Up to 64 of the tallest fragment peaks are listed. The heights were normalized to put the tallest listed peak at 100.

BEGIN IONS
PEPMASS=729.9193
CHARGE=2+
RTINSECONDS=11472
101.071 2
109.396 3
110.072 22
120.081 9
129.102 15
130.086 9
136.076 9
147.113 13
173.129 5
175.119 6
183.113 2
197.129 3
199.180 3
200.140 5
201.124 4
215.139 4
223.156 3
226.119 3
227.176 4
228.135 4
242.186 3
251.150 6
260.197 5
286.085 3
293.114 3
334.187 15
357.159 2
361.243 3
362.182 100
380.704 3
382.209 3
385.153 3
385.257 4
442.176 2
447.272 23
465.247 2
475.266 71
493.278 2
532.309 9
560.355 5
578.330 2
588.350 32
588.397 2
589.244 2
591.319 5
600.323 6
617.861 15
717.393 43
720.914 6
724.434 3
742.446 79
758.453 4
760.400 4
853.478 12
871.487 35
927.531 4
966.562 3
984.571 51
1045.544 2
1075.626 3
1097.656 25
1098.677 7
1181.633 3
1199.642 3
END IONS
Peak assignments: 362.182 = b3, 742.446 = y7, 475.266 = b4, 984.571 = y9, 717.393 = b6, 871.487 = y8, 588.350 = b5, 1097.656 = y10, 447.272 = a4, 110.072 = imm H, 617.861 = y11^2+, 334.187 = a3, 129.102 = y1-H2O, 147.113 = y1, 853.478 = y8-H2O, 532.309 = y5, 130.086 = y1-NH3, 251.150 = LH internal, 600.323 = b11^2+, 720.914 = p-H2O^2+, 560.355 = a5, 591.319 = b11-H2O^2+, 260.197 = y2, 927.531 = b8, 227.176 = LL internal, 215.139 = TL internal, 1181.633 = b11-H2O, 724.434 = y7-H2O, 199.180 = LL-CO internal, 197.129 = a2, 1199.642 = b11, 223.156 = LH-CO internal, 382.209 = PLGN internal, 966.562 = y9-H2O, 361.243 = y3, 242.186 = y2-H2O, 493.278 = HLLE internal, 101.071 = imm Q
Peptide candidates: {"(-17.03)-QLHLLEPLGNTLK": "99%"}
Chemical formula: C67H111N17O19
Calculated mass: 1457.8242 Da
Precursor error: -0.1 ppm
Matched intensity: 87%
Bonds covered: 9 of 12
Species: Drosophila melanogaster
Neutral mass: 1457.824 Da
Order not fixed by the main ion series: Q1-L2, P7-L8, G9-N10

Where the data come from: Source species: Drosophila melanogaster. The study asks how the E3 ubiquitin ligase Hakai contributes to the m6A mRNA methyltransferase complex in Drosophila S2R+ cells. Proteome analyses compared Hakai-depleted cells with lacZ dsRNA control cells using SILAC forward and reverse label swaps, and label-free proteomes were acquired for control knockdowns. Conditions of this sample: strain: S2R+; material: cells; genotype: control knockdown (lacZ dsRNA). Protease used: trypsin. For these measurements the instrument was Q Exactive Plus and fragmentation was done by HCD.